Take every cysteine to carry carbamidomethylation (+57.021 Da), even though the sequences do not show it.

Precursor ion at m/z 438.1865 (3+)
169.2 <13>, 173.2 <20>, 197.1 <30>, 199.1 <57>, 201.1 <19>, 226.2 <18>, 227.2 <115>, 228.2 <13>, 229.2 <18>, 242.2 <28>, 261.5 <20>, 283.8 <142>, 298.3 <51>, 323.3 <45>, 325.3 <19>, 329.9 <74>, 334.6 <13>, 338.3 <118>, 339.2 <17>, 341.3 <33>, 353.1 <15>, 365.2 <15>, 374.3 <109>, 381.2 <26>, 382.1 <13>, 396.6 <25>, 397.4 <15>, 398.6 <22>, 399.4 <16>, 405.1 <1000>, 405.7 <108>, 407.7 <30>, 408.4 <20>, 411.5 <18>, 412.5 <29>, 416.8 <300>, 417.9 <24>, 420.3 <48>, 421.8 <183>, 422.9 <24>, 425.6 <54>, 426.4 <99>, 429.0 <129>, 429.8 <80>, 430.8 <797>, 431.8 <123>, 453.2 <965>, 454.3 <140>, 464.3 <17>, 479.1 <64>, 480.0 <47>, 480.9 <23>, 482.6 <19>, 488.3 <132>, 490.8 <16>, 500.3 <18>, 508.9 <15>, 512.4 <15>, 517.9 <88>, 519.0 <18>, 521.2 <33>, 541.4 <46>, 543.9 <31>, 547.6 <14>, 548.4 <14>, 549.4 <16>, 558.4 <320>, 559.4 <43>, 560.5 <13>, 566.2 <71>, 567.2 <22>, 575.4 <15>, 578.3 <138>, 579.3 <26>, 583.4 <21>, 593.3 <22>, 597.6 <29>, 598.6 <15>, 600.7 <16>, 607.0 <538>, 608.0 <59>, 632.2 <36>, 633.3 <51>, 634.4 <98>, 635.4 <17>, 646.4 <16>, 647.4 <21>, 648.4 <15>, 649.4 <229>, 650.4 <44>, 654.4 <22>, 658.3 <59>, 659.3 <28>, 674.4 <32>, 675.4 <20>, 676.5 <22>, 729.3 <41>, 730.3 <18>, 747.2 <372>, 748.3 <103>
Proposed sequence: YHTDDDIDYR
Estimated probability: 99%
Mods: none
Molecular formula: C56H77N15O22
Theoretical neutral mass: 1311.5368 Da
Precursor error: +0.7 ppm
Explained intensity: 38%
Backbone bonds with an ion: 4 of 9
From protein: Transmembrane 9 superfamily member (A0A8W8J331)
Position in protein: 176-185
Order not fixed by the main ion series: Y1-D5, Y9-R10
Annotation:
338.3 → y(2)
453.2 → y(3)
227.2 → y(3)²⁺
283.8 → y(4)²⁺
632.2 → b(5)
747.2 → b(6)
430.8 → b(7)²⁺
488.3 → b(8)²⁺
421.8 → b(7)-H2O²⁺
374.3 → b(6)²⁺ or a(3)
454.3 → y(3) iso1
748.3 → b(6) iso1

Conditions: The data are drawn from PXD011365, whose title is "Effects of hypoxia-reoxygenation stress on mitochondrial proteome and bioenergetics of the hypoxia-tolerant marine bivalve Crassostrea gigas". Taxon: Magallana gigas. The digest was prepared with trypsin. The fragment scans are low resolution (about ±0.5 m/z).